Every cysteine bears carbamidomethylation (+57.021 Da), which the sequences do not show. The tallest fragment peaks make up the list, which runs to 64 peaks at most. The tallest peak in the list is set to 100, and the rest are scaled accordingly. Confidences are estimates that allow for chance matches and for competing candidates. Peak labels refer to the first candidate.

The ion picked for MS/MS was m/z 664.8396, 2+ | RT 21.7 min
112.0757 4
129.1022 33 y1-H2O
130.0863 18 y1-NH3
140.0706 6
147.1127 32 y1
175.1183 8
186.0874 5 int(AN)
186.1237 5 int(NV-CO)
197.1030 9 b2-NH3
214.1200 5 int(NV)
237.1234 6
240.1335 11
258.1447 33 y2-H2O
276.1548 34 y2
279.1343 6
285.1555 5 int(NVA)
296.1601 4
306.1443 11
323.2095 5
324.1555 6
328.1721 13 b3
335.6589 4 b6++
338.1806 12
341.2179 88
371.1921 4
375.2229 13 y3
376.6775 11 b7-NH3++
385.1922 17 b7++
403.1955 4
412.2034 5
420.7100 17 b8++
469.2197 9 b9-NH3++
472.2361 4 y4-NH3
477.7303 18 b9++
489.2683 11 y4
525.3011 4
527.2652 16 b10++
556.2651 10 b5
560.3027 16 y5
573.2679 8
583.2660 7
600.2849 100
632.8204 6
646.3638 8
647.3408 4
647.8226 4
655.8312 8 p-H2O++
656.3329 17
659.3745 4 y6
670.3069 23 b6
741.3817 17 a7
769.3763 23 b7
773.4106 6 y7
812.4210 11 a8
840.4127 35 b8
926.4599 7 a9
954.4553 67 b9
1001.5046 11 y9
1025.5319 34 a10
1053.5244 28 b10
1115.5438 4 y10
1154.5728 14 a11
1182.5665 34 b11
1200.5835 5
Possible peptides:
  GRNPMNVANVEK: 99%
Calculated mass: 1327.6667 Da
Intensity explained: 66%
Observed mass: 1327.665 Da

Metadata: The sample: run type: standard. Fragmentation method: HCD. The sample consists of synthetic peptides.